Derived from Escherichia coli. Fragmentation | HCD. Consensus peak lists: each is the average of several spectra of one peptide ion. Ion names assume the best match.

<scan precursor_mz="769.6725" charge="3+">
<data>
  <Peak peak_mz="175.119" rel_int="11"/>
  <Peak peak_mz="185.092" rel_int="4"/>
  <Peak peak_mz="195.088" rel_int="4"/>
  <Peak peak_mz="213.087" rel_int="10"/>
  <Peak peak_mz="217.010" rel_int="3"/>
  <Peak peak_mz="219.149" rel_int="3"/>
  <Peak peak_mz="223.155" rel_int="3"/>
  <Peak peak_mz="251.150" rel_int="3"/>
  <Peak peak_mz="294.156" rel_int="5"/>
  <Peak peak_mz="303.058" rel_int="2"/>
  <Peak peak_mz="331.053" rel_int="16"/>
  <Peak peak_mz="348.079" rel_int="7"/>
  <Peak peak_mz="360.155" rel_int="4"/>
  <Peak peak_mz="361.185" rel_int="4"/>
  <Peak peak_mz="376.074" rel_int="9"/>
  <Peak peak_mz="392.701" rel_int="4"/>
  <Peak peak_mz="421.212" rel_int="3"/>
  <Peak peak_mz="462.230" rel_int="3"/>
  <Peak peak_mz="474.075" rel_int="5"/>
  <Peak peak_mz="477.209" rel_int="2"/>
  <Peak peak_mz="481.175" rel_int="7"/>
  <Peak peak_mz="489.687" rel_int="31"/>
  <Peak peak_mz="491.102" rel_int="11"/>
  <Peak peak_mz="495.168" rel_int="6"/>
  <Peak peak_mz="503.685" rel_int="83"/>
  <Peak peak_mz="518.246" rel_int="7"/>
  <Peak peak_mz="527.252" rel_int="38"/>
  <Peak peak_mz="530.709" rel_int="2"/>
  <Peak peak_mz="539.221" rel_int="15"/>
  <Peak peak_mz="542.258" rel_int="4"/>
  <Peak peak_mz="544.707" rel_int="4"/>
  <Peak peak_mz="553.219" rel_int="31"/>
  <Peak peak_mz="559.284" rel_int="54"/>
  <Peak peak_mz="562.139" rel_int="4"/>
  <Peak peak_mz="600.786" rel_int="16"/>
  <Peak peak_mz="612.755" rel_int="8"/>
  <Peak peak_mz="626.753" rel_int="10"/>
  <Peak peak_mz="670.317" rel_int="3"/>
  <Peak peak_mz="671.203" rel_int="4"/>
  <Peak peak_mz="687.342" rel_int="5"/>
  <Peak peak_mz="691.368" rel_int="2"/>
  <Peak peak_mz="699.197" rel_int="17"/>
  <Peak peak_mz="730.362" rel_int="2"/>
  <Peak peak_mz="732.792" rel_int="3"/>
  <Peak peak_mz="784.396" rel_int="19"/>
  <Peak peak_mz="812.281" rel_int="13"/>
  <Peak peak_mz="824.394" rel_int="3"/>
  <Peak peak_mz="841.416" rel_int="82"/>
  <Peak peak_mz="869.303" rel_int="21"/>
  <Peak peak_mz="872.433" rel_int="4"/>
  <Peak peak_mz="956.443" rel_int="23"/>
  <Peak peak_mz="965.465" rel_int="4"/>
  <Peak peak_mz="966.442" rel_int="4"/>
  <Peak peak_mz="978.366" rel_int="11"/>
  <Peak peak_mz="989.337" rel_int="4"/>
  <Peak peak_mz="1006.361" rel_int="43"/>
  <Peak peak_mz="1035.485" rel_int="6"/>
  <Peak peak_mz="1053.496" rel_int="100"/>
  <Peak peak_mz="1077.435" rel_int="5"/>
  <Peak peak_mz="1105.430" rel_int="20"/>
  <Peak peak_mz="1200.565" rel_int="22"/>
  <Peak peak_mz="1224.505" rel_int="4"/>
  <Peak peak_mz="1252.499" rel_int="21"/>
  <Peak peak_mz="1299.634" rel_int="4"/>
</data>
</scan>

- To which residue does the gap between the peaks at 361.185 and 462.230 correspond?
  The gap equals 101.045 and corresponds to threonine (T), which has a residue mass of 101.048.

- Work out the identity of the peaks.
  175.119 y1+ +R, 361.185 y3+ +GE, 462.230 y4+ +T, 559.284 y5+ +P, 687.342 y6+ +Q, 784.396 y7+ +P, 392.701 y7++, 841.416 y8+ +G, 421.212 y8++, 956.443 y9+ +D, 1053.496 y10+ +P, 527.252 y10++, 1200.565 y11+ +F, 600.786 y11++, 1299.634 y12+ +V, 872.433 y16++, 965.465 y18++ +DA, 542.258 y5-NH3+, 670.317 y6-NH3+, 824.394 y8-NH3+, 1035.485 y10-H2O+, 518.246 y10-H2O++, 185.092 internal PD-CO, 195.088 internal GH, 213.087 internal PD, 223.155 internal HL-CO, 251.150 internal HL, 294.156 internal GHV, 360.155 internal FPD

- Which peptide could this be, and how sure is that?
  CGNCDAHLGHVFPDGPQPTGER [0.99]

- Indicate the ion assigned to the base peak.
  m/z 1053.496, ion y10+, the last 10 residues (PDGPQPTGER), charge 1+.

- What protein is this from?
  Peptide methionine sulfoxide reductase MsrB (msrB, P0A746), residues 95 to 116.

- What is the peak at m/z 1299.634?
  The peak at m/z 1299.634 belongs to y12+, i.e. the last 12 residues (VFPDGPQPTGER), charge 1+.